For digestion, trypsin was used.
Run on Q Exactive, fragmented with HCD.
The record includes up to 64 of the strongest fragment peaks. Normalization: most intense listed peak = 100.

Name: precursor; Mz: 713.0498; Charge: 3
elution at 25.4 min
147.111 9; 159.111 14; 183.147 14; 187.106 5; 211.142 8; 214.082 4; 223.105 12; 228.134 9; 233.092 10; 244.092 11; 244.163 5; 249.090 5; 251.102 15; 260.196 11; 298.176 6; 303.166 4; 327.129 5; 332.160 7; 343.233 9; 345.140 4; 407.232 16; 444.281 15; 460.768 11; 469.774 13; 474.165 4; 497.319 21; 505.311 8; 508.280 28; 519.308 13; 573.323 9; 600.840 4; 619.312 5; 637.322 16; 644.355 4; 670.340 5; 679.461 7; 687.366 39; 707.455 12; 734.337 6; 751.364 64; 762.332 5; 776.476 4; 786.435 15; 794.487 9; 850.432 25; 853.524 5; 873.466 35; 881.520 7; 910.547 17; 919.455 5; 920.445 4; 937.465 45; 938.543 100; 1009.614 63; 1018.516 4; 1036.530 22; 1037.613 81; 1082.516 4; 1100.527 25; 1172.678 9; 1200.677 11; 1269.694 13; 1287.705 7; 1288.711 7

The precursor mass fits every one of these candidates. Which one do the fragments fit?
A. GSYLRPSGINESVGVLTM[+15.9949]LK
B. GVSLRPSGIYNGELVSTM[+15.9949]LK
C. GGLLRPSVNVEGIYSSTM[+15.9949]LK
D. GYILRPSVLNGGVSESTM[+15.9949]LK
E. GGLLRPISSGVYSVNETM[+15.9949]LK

E
Match counts for b and y ions: 4 for A, 4 for B, 6 for C, 4 for D and 22 for E.

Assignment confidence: very high
Assigned peaks:
m/z 147.111: y1
m/z 159.111: internal SV-28
m/z 183.147: internal PI-28
m/z 187.106: internal SV
m/z 211.142: internal PI
m/z 223.105: internal YS-28
m/z 228.134: b3
m/z 233.092: internal YS-18
m/z 244.092: internal NE
m/z 249.090: internal TM[+15.9949]
m/z 251.102: internal YS
m/z 260.196: y2
m/z 298.176: internal PIS
m/z 327.129: internal NET-18
m/z 343.233: y3-64
m/z 345.140: internal NET
m/z 407.232: y3
m/z 444.281: y4-64
m/z 460.768: b10-18(2+)
m/z 469.774: b10(2+)
m/z 497.319: b5
m/z 508.280: y4
m/z 519.308: b11(2+)
m/z 573.323: y5-64
m/z 600.840: b12(2+)
m/z 619.312: y5-18
m/z 637.322: y5
m/z 644.355: b13(2+)
m/z 679.461: a7
m/z 687.366: y6-64
m/z 707.455: b7
m/z 734.337: y6-17
m/z 751.364: y6
m/z 776.476: b8-18
m/z 786.435: y7-64
m/z 794.487: b8
m/z 850.432: y7
m/z 853.524: a9
m/z 873.466: y8-64
m/z 881.520: b9
m/z 910.547: a10
m/z 919.455: y8-18
m/z 920.445: y8-17
m/z 937.465: y8
m/z 938.543: b10
m/z 1009.614: a11
m/z 1036.530: y9-64
m/z 1037.613: b11
m/z 1082.516: y9-18
m/z 1100.527: y9
m/z 1172.678: a12
m/z 1200.677: b12
m/z 1269.694: b13-18
m/z 1287.705: b13
m/z 1288.711: b13 13C